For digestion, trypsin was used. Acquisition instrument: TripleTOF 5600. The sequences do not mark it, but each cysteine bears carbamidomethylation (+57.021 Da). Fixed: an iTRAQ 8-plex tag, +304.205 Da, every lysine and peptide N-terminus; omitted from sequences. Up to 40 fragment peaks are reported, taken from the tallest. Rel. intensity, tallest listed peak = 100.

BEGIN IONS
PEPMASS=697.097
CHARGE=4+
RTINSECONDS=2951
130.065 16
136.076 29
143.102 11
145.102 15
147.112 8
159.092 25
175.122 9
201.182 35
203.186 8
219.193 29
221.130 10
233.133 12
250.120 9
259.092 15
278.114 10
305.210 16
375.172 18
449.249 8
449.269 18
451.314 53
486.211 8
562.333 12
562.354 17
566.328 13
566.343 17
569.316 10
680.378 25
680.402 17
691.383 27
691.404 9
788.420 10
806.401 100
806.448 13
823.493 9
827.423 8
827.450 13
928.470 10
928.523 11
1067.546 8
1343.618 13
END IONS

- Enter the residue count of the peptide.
  Residues: 18.

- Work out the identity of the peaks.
  806.401 = b5, 451.314 = y1, 136.076 = immonium Y, 691.383 = b4, 680.378 = y3, 159.092 = immonium W, 449.269 = b2, 562.354 = b3, 566.343 = y2, 305.210 = cleaved tag, 827.450 = y4, 1343.618 = b9, 928.523 = y5, 788.420 = b5-H2O

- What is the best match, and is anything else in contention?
  #1 GSLEDPYNYLQSWTFNDK, 99%

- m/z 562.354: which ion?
  For m/z 562.354, the assignment is b3: the first 3 residues (GSL), charge 1+.